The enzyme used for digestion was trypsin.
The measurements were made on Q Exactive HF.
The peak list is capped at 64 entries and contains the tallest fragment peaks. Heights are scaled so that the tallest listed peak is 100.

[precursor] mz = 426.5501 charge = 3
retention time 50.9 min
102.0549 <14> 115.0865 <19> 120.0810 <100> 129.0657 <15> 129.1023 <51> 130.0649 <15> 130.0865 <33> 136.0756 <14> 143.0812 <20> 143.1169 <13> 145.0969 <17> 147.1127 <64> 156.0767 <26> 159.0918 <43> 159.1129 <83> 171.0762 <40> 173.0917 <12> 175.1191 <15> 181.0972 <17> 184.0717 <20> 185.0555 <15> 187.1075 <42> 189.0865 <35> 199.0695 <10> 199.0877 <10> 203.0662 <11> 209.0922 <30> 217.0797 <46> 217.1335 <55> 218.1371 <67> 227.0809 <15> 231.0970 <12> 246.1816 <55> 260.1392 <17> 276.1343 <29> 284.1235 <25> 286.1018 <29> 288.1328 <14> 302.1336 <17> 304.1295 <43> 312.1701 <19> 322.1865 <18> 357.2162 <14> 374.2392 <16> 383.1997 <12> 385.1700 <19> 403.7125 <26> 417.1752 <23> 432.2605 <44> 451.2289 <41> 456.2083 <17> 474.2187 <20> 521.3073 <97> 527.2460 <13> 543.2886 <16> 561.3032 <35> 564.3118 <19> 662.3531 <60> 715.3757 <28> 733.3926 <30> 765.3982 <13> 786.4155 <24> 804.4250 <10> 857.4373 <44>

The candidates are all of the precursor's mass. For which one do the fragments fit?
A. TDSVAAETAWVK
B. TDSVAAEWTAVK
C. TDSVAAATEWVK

C. Matches among the b and y ions: 7 for A, 7 for B and 9 for C.

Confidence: 99%
Ions assigned: y1 (147.1127), y2 (246.1816), y3 (432.2605), y4 (561.3032), y5 (662.3531), y6 (733.3926), y7 (804.4250), b2 (217.0797), b5 (474.2187), y1-H2O (129.1023), y1-NH3 (130.0865), y4-H2O (543.2886), y6-H2O (715.3757), y7-H2O (786.4155), b2-H2O (199.0695), b3-H2O (286.1018), b4-H2O (385.1700), b5-H2O (456.2083), b6-H2O (527.2460), a2 (189.0865), internal-DSV-H2O (284.1235), internal-DSV (302.1336), internal-TEW (417.1752), immonium E (102.0549), immonium W (159.0918)